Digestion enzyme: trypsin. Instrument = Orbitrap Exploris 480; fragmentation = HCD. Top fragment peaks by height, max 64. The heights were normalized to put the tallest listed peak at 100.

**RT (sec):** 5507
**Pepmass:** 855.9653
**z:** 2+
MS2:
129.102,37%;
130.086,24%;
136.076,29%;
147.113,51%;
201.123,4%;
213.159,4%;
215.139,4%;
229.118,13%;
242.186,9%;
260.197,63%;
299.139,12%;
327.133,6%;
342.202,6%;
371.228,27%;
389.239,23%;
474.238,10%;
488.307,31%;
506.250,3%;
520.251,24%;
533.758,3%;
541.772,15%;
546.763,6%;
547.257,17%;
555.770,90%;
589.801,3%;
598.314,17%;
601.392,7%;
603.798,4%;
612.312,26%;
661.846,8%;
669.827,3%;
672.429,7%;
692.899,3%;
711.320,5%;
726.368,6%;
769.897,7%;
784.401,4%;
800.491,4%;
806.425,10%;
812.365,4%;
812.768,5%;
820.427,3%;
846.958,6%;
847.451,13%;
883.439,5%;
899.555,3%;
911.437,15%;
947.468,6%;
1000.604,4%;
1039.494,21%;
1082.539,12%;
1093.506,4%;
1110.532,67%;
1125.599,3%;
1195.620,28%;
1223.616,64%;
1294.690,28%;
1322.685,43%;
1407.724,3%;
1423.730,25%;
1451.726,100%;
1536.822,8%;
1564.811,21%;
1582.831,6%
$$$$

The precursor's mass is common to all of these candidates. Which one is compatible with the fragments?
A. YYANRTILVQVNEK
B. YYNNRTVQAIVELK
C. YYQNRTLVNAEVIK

Option B, YYNNRTVQAIVELK. Matched b and y ions per candidate: 4 for A, 25 for B and 10 for C.

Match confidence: confident
Fragment assignments: 147.113 [y1]; 260.197 [y2]; 389.239 [y3]; 488.307 [y4]; 601.392 [y5]; 672.429 [y6]; 800.491 [y7]; 899.555 [y8]; 1000.604 [y9]; 692.899 [y12++]; 327.133 [b2]; 711.320 [b5]; 812.365 [b6]; 911.437 [b7]; 1039.494 [b8]; 520.251 [b8++]; 1110.532 [b9]; 555.770 [b9++]; 1223.616 [b10]; 612.312 [b10++]; 1322.685 [b11]; 661.846 [b11++]; 1451.726 [b12]; 726.368 [b12++]; 1564.811 [b13]; 129.102 [y1-H2O]; 130.086 [y1-NH3]; 242.186 [y2-H2O]; 371.228 [y3-H2O]; 1093.506 [b9-NH3]; 546.763 [b9-H2O++]; 547.257 [b9-NH3++]; 603.798 [b10-NH3++]; 299.139 [a2]; 883.439 [a7]; 1082.539 [a9]; 1195.620 [a10]; 1294.690 [a11]; 1423.730 [a12]; 1536.822 [a13]; 846.958 [precursor-H2O++]; 847.451 [precursor-NH3++]; 201.123 [int TV]; 213.159 [int IV]; 229.118 [int VE]; 342.202 [int IVE]; 136.076 [imm Y]